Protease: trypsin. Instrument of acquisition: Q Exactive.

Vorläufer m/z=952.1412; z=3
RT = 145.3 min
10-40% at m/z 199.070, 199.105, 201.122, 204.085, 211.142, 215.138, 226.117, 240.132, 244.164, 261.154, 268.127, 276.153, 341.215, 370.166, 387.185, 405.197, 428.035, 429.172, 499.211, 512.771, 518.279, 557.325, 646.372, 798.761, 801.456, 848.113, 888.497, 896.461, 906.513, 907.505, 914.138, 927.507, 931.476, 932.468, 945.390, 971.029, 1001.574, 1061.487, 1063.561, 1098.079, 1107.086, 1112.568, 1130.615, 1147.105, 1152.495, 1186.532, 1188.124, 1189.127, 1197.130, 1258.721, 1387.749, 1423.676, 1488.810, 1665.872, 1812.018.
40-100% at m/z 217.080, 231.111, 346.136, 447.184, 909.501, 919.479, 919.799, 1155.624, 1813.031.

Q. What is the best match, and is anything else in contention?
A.
1. DTFT(ph)PSGQEPILTEKELELKLEEK (firm)

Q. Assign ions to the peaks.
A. b2-H2O (199.070); int. PI (211.142); int. LT (215.138); b2 (217.080); y2 (276.153); b3-H2O (346.136); int. PSGQ (370.166); y3-H2O (387.185); y3 (405.197); b4-H3PO4 (447.184); int. PSGQE (499.211); y4 (518.279); y5 (646.372); y13++ (801.456); y7 (888.497); y15++ (906.513); p-H3PO4+++ (919.479); b9-H3PO4 (945.390); y16++ (971.029); y8 (1001.574); y18++ (1063.561); y19-H2O++ (1098.079); y19++ (1107.086); y9 (1130.615); y20-NH3++ (1147.105); y20++ (1155.624); y21-H3PO4++ (1197.130); y10 (1258.721); y11 (1387.749); y12 (1488.810); y15 (1812.018); y15 isotope (1813.031)